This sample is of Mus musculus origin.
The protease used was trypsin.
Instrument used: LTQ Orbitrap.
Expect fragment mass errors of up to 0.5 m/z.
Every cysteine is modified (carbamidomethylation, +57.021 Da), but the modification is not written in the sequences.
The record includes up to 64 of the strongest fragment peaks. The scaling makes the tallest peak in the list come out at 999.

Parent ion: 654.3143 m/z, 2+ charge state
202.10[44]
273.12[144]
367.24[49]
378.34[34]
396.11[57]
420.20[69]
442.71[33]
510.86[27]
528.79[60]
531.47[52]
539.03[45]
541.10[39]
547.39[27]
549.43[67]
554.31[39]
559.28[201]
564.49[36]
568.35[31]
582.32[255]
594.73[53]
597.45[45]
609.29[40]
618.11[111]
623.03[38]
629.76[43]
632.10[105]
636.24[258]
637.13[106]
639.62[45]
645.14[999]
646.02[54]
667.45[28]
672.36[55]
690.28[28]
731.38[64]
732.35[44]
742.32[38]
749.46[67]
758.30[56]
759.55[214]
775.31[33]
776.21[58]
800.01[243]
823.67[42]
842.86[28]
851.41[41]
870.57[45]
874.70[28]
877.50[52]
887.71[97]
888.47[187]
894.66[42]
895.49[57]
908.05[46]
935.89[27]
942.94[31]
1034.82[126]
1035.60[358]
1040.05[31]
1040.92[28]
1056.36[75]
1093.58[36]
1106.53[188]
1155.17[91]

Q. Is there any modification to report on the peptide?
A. Yes. To be listed: a heavy SILAC label on K11.

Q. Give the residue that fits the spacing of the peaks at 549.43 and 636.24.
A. Difference 86.81, in line with serine (S) (residue mass 87.03).

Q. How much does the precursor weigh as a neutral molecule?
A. 1306.614 Da, which is the difference m/z − 1.00728 multiplied by 2.

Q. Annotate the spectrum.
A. 202.10 b2, 273.12 b3, 396.11 y3, 420.20 b4, 549.43 b5, 559.28 y4, 618.11 b6-18, 636.24 b6, 637.13 b6 13C, 645.14 precursor-18^2, 672.36 y5, 731.38 b7-18, 742.32 y6-17, 749.46 b7, 759.55 y6, 870.57 y7-18, 888.47 y7, 895.49 b8-17, 1035.60 y8, 1106.53 y9

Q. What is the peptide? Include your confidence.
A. {"NSAFESLYQDK(+6.02)": 0.99}

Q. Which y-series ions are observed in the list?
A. y3, y4, y5, y6, y7, y8 and y9.